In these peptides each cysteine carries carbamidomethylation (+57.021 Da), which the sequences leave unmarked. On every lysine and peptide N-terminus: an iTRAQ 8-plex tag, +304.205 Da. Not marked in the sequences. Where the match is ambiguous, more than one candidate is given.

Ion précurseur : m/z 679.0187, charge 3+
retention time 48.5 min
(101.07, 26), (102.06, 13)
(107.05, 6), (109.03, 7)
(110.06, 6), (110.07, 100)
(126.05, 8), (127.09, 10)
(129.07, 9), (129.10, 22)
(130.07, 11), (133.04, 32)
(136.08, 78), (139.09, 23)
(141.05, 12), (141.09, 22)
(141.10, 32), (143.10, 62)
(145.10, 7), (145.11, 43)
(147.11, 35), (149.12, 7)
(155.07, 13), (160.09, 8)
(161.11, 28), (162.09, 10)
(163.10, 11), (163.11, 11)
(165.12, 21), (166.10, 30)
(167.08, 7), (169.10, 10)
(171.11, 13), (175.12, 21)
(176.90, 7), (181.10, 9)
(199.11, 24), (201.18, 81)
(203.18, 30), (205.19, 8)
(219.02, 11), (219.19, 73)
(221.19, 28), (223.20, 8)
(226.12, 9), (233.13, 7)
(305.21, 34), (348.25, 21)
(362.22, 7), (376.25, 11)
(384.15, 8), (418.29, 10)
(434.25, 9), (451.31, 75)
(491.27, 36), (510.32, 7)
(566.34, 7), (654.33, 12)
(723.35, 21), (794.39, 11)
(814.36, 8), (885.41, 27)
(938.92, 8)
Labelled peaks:
  451.31 y1 +K
  566.34 y2 +D
  376.25 b1 +A
  491.27 b2 +D
  654.33 b3 +Y
  814.36 b4 +C
  885.41 b5 +A
  348.25 a1
  133.04 C(cam) immonium
  136.08 Y immonium
  305.21 tag ion
Assignment: ADYCALPTCLDK
Assignment confidence: confident, 99%
Modified residues: only the fixed ones | Formula: C74[13C]14H143N21[15N]2O27S2 | Bonds covered: 7 of 11 | Measured neutral mass: 2034.034 Da | Peptide ends: one end was not made by the enzyme | Order not shown by the fragments: L6-L10

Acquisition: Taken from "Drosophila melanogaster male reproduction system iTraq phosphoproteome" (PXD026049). The material is from Drosophila melanogaster. Sample details: material: male reproductive system (testis, accessory gland, ejaculatory duct, ejaculatory bulb); extract: TiO2 phosphopeptide enrichment; mixed conditions: Wolbachia wMel-infected and uninfected males, 3 replicates each. Proteins were cut into peptides with trypsin. Measured on Q Exactive HF (HCD).